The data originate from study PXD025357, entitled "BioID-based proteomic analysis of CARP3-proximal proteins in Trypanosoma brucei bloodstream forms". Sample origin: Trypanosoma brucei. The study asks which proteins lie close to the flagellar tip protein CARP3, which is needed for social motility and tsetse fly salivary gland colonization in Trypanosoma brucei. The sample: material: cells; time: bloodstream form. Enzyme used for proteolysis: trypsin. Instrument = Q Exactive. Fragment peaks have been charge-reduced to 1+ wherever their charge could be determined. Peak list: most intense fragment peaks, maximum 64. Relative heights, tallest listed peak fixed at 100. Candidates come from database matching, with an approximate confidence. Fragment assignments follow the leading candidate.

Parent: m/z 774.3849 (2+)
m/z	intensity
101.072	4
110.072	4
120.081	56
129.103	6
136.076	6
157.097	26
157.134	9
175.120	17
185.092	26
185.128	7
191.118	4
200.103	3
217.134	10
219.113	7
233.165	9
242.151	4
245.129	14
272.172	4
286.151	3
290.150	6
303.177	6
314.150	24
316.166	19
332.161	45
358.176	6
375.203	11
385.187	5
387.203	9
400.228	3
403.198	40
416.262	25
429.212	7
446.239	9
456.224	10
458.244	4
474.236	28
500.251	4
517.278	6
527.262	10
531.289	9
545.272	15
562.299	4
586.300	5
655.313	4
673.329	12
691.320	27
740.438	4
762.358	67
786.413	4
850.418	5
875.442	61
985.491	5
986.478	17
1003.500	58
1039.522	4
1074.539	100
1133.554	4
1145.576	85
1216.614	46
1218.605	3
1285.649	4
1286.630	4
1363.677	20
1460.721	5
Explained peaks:
y1+: 175.120
y2+: 303.177
y3+: 416.262
y4+: 531.289
y5+: 691.320
y6+: 762.358
y7+: 875.442
y8+: 1003.500
y9+: 1074.539
y10+: 1145.576
y11+: 1216.614
y12+: 1363.677
y13+: 1460.721
b2+: 185.092
b3+: 332.161
b4+: 403.198
b5+: 474.236
b6+: 545.272
b7+: 673.329
b8+: 786.413
y2-NH3+: 286.151
y8-H2O+: 985.491
y8-NH3+: 986.478
b3-H2O+: 314.150
b4-H2O+: 385.187
b5-H2O+: 456.224
b6-H2O+: 527.262
a2+: 157.097
a4+: 375.203
a5+: 446.239
a6+: 517.278
int(LA-CO): 157.134
int(LA): 185.128
int(FA-CO): 191.118
int(AQ): 200.103
int(PF-CO): 217.134
int(FA): 219.113
int(QL): 242.151
int(PF): 245.129
int(FAA): 290.150
int(PFA): 316.166
int(PFAA): 387.203
int(PFAAA): 458.244
int(PFAAAQ): 586.300
Imm-Q: 101.072
Imm-F: 120.081
Best hit: SPFAAAQLAC(+57.02)DLQR
Match confidence: very strong
Modifications: carbamidomethylation on C10
Molecular formula: C66H106N20O21S
Intensity explained: 92%
Bond coverage: 13 of 13
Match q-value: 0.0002
Order not shown by the fragments: none